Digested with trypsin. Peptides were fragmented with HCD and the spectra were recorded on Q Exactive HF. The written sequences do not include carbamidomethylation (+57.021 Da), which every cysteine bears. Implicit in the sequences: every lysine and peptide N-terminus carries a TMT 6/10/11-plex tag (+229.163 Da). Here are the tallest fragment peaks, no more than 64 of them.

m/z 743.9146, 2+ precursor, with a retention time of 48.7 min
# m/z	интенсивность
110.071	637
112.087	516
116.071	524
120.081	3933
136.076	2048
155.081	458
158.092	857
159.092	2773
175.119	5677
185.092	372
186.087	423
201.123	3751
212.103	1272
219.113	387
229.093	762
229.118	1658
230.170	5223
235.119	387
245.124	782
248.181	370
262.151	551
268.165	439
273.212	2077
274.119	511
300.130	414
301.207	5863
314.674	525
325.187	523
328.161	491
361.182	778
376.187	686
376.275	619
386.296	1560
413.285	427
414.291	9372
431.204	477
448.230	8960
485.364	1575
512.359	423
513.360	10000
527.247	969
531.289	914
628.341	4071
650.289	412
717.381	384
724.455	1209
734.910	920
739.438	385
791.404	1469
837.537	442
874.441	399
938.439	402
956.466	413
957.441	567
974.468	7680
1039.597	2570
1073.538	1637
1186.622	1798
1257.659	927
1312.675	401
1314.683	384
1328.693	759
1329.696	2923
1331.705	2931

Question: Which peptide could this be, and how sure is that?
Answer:
  ALVPNISDWSR: very high

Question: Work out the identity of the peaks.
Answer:
  175.119 y1+ +R
  262.151 y2+ +S
  448.230 y3+ +W
  650.289 y5+ +SD
  974.468 y8+ +PNI
  1073.538 y9+ +V
  1186.622 y10+ +L
  301.207 b1+ +A
  414.291 b2+ +L
  513.360 b3+ +V
  724.455 b5+ +PN
  837.537 b6+ +I
  1039.597 b8+ +SD
  158.092 y1-NH3+
  245.124 y2-NH3+
  431.204 y3-NH3+
  956.466 y8-H2O+
  957.441 y8-NH3+
  273.212 a1+
  386.296 a2+
  485.364 a3+
  734.910 parent-H2O++
  201.123 IS internal
  212.103 PN internal
  274.119 WS internal
  325.187 PNI internal
  527.247 PNISD internal
  112.087 imm. R-NH3
  159.092 imm. W
  230.170 whole tag

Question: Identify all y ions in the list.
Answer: y1, y2, y3, y5, y8, y9 and y10.

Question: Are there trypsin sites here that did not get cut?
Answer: None were missed.

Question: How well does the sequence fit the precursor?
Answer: The mass error is +0.3 ppm, as the calculated m/z is 743.9144.

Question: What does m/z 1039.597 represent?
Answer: The peak at m/z 1039.597 is assigned to b8+, which represents the first 8 residues (ALVPNISD), charge 1+.